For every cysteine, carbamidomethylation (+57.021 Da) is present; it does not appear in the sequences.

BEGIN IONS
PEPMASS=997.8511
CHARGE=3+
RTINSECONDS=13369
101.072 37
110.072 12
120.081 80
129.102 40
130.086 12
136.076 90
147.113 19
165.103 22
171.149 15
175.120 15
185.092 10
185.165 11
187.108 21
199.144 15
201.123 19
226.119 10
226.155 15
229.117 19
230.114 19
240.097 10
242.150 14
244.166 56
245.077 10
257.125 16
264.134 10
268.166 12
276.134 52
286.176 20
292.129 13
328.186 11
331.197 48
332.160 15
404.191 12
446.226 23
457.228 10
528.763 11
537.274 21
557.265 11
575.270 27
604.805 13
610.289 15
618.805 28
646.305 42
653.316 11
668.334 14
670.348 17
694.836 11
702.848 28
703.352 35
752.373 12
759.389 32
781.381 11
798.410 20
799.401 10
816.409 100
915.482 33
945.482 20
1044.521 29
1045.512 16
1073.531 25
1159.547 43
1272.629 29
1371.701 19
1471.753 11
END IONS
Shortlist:
1. FQQGKDLQQYVSVVVLDEVGLAEDSPK (99%)
Modified residues: none; Calculated mass: 2990.5237 Da; Mass error: +2.6 ppm; Precursor neutral mass: 2990.531 Da; Order taken from the database: F1-Q2, G4-Q8, S12-V14
Peak identities: y(8) 816.409 | immonium Y 136.076 | immonium F 120.081 | y(2) 244.166 | b(2) 276.134 | y(3) 331.197 | y(11) 1159.547 | y(6) 646.305 | y(1)-H2O 129.102 | immonium Q 101.072 | b(12)-H2O++ isotope 703.352 | y(9) 915.482 | y(7) 759.389 | y(10) 1044.521 | y(12) 1272.629 | b(10)++ 618.805 | b(12)-H2O++ 702.848 | y(5) 575.270 | b(9) 1073.531 | y(4) 446.226 | internal-VS 187.108 | b(9)++ 537.274 | internal-VSV 286.176 | b(8) 945.482 | internal-DL 229.117 | internal-DL-CO 201.123 | y(1) 147.113 | y(13) 1371.701 | internal-QQ 257.125 | internal-VV 199.144 | y(2)-H2O 226.155 | b(10)-NH3++ 610.289 | internal-VV-CO 171.149 | internal-LQ 242.150 | b(11)++ 668.334 | internal-QY 292.129 | y(1)-NH3 130.086 | b(3) 404.191 | internal-VSV-H2O 268.166 | internal-VLD 328.186 | b(9)-NH3++ 528.763 | internal-SP 185.092 | internal-VLDE 457.228 | internal-QY-CO 264.134 | internal-DE 245.077

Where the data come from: The specimen is from Homo sapiens. Conditions of this sample: material: peripheral blood mononuclear cells; treatment: inflammatory stimulation plus dexamethasone; extract: nuclear proteins; method: Q Exactive LC-MS/MS. Proteolysis was carried out with trypsin. Fragmentation was done with HCD.